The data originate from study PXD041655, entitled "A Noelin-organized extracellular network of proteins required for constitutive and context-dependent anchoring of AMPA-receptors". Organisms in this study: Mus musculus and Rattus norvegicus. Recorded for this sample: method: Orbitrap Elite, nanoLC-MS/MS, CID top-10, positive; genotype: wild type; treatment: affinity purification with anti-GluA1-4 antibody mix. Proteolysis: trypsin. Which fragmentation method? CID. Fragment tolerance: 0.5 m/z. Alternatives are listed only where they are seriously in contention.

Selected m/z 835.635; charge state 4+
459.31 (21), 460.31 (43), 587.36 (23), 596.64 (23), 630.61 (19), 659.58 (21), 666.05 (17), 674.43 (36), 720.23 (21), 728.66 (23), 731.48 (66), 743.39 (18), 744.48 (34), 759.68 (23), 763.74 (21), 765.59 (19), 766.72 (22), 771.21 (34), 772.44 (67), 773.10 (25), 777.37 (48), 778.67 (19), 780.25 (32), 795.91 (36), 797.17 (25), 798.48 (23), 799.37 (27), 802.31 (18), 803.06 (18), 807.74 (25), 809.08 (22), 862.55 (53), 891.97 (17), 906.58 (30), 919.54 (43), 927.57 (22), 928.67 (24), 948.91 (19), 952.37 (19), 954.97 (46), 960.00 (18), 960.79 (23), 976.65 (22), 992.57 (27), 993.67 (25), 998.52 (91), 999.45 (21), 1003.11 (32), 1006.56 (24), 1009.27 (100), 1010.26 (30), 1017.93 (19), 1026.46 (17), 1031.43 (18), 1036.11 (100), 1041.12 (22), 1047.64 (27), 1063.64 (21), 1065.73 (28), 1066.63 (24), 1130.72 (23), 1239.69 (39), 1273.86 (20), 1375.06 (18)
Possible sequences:
  EAES[+27.9949]C[+57.0215]DC[+57.0215]LQGFQLTHSLGGGTGSGMGTLLISK (very low, 20%)
  [+27.9949]-EAESC[+57.0215]DC[+57.0215]LQGFQLTHSLGGGTGSGMGTLLISK (very low, 10%)
Precursor neutral mass: 3338.511 Da
Interpreted peaks, assuming the first:
* 460.31 = y(4)
* 674.43 = y(6) +TL
* 731.48 = y(7) +G
* 862.55 = y(8) +M
* 919.54 = y(9) +G
* 1006.56 = y(10) +S
* 1063.64 = y(11) +G
* 720.23 = b(6)
* 1003.11 = b(17)++
* 1031.43 = b(18)++ +G
* 1239.69 = b(24)++
* 1375.06 = b(27)-H2O++